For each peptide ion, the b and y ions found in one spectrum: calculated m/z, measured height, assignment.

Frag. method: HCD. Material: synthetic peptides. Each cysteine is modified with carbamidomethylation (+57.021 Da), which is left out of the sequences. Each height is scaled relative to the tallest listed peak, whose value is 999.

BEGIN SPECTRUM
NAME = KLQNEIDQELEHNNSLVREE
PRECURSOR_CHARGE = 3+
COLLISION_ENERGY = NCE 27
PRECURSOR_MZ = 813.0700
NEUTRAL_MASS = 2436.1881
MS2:
148.060(43) (y1),242.186(239) (b2),370.245(257) (b3),433.204(417) (y3),484.288(50) (b4),532.273(221) (y4),549.270(999) (y9²⁺),549.775(679) (b9²⁺),
613.330(154) (b5),613.792(189) (y10²⁺),645.357(155) (y5),670.334(311) (y11²⁺),670.838(223) (b11²⁺),726.414(158) (b6),732.389(329) (y6),734.855(141) (y12²⁺),
739.368(358) (b12²⁺),796.389(353) (b13²⁺),798.884(453) (y13²⁺),841.441(427) (b7),846.432(504) (y7),853.411(165) (b14²⁺),856.398(594) (y14²⁺),896.927(48) (b15²⁺),
912.940(546) (y15²⁺),953.469(134) (b16²⁺),960.474(824) (y8),969.500(155) (b8),977.461(221) (y16²⁺),1003.003(141) (b17²⁺),1034.483(648) (y17²⁺),1097.533(411) (y9),
1098.512(757) (y18²⁺),1098.543(757) (b9),1155.054(399) (y19²⁺),1211.627(80) (b10),1226.576(212) (y10),1339.660(63) (y11),1340.669(185) (b11)
END SPECTRUM

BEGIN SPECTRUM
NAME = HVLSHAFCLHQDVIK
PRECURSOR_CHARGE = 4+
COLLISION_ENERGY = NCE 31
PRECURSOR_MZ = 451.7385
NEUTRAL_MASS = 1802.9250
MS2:
147.113(517) (y1),237.135(207) (b2),260.197(91) (y2),287.658(359) (b5²⁺),323.177(195) (b6²⁺),350.219(52) (b3),359.265(60) (y3),370.208(49) (y6²⁺),
396.711(57) (b7²⁺),437.251(149) (b4),444.221(60) (b11³⁺),456.568(66) (y11³⁺),474.292(76) (y4),476.727(152) (b8²⁺),482.563(999) (b12³⁺),485.578(38) (y12³⁺),
506.766(71) (y8²⁺),515.586(88) (b13³⁺),523.273(101) (y13³⁺),533.269(48) (b9²⁺),553.280(48) (b14³⁺),556.296(80) (y14³⁺),574.310(65) (b5),580.300(176) (y9²⁺),
601.798(59) (b10²⁺),602.351(129) (y5),615.819(145) (y10²⁺),684.348(45) (y11²⁺),723.341(210) (b12²⁺),739.410(92) (y6),772.875(68) (b13²⁺),852.494(38) (y7),
1012.524(35) (y8)
END SPECTRUM

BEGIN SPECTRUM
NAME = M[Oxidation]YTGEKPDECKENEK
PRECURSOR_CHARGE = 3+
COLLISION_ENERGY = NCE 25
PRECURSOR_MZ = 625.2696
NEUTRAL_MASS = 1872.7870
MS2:
147.113(28) (y1),276.155(6) (y2),311.106(227) (b2),324.172(5) (y5²⁺),390.198(21) (y3),404.187(78) (y6²⁺),412.154(73) (b3),468.708(77) (y7²⁺),
469.175(7) (b4),469.700(13) (b8²⁺),519.241(13) (y4),526.222(5) (y8²⁺),534.221(9) (b9²⁺),574.748(82) (y9²⁺),598.218(18) (b5),638.796(116) (y10²⁺),
647.336(17) (y5),703.317(31) (y11²⁺),731.828(416) (y12²⁺),742.805(11) (b12²⁺),782.351(999) (y13²⁺),799.827(10) (b13²⁺),807.367(18) (y6),863.883(169) (y14²⁺),
936.409(20) (y7),938.392(33) (b8),1051.436(6) (y8),1067.435(14) (b9),1148.489(52) (y9),1227.466(7) (b10)
END SPECTRUM

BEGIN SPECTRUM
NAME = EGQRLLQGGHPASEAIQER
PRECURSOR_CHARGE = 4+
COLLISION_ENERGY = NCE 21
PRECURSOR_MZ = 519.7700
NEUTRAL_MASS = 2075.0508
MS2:
175.119(41) (y1),187.071(30) (b2),216.614(55) (y3²⁺),273.156(155) (y4²⁺),292.661(24) (b5²⁺),304.162(158) (y2),308.674(88) (y5²⁺),349.203(71) (b6²⁺),
413.233(20) (b7²⁺),415.555(20) (b12³⁺),432.220(962) (y3),460.560(92) (y13³⁺),487.580(27) (b14³⁺),500.757(125) (y9²⁺),511.259(237) (b15³⁺),538.783(85) (b10²⁺),
545.304(230) (y4),584.315(34) (b5),587.983(68) (y16³⁺),597.797(32) (y11²⁺),616.341(111) (y5),622.828(16) (b12²⁺),626.307(597) (y12²⁺),630.670(85) (y17³⁺),
649.677(66) (y18³⁺),666.344(34) (b13²⁺),690.337(999) (y13²⁺),697.399(35) (b6),730.866(99) (b14²⁺),746.879(99) (y14²⁺),766.384(257) (b15²⁺),822.926(25) (b16²⁺),
832.416(55) (y7),1000.506(47) (y9)
END SPECTRUM